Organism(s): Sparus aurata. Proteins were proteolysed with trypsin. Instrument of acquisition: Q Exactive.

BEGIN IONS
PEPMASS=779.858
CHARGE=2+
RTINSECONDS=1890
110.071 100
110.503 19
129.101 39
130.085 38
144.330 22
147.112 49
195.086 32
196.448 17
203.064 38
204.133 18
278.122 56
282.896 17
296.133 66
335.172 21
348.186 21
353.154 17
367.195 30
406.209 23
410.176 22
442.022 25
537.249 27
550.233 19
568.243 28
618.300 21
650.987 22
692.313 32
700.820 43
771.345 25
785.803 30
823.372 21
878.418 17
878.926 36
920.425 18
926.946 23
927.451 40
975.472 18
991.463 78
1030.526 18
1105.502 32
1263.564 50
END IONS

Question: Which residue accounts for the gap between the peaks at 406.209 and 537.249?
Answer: Gap 131.040: methionine (M), residue mass 131.040.

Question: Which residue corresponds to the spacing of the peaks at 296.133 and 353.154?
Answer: Observed 57.021, residue mass 57.021, matched to glycine (G).

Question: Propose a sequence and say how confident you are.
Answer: SAHGTNPASAQMAGMK (0.99)

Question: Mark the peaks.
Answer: 147.112 is y1, 335.172 is y3, 406.209 is y4, 537.249 is y5, 991.463 is y10, 1105.502 is y11, 1263.564 is y13, 700.820 is y14 2+, 296.133 is b3, 353.154 is b4, 568.243 is b6, 129.101 is y1-H2O, 130.085 is y1-NH3, 278.122 is b3-H2O, 550.233 is b6-H2O, 771.345 is parent-NH3 2+, 195.086 is int(HG), 410.176 is int(HGTN), 110.071 is imm H